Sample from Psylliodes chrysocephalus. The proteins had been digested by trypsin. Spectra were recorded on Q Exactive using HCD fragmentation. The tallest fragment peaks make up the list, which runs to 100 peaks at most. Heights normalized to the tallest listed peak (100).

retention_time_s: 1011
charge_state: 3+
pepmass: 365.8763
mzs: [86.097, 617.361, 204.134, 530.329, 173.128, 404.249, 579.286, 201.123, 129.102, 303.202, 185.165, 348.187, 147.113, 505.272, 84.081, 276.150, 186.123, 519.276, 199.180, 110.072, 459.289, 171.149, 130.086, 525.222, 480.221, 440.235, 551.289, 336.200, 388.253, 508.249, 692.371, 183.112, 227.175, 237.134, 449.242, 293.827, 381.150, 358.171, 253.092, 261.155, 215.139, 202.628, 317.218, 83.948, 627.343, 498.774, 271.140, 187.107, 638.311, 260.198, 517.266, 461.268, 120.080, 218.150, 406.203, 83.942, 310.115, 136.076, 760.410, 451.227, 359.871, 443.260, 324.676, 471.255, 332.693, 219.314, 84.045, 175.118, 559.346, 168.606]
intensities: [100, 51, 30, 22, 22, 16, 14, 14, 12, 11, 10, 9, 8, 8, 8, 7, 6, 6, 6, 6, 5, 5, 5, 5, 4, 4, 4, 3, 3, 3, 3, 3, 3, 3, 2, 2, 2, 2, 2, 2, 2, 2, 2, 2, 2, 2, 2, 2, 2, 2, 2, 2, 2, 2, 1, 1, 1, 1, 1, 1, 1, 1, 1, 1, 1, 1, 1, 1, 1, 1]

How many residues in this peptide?
11 amino acid residues.

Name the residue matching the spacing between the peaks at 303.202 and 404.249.
The match is threonine (T): gap 101.047, residue mass 101.048.

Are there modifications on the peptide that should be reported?
No, none.

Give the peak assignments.
147.113: y1, 204.134: y2, 303.202: y3, 404.249: y4, 202.628: y4^2, 760.410: y8, 449.242: y9^2, 498.774: y10^2, 336.200: b3, 168.606: b3^2, 451.227: b4, 508.249: b5, 579.286: b6, 692.371: b7, 129.102: y1-H2O, 130.086: y1-NH3, 186.123: y2-H2O, 187.107: y2-NH3, 440.235: y9-H2O^2, 171.149: a2, 551.289: a6, 359.871: parent-H2O^3, 215.139: int. LT, 237.134: int. VH, 253.092: int. HD, 310.115: int. HDG, 381.150: int. HDGA, 84.081: immonium K-NH3, 86.097: immonium L/I, 110.072: immonium H

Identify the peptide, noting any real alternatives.
VVHDGALTVGK (99%)
Another precursor seems to contribute: ISAAAGIK, 2+, precursor 365.73. Ions: 201.123: b2, 260.198: y2, 317.218: y3, 388.253: y4, 459.289: y5, 471.255: b6, 530.329: y6, 617.361: y7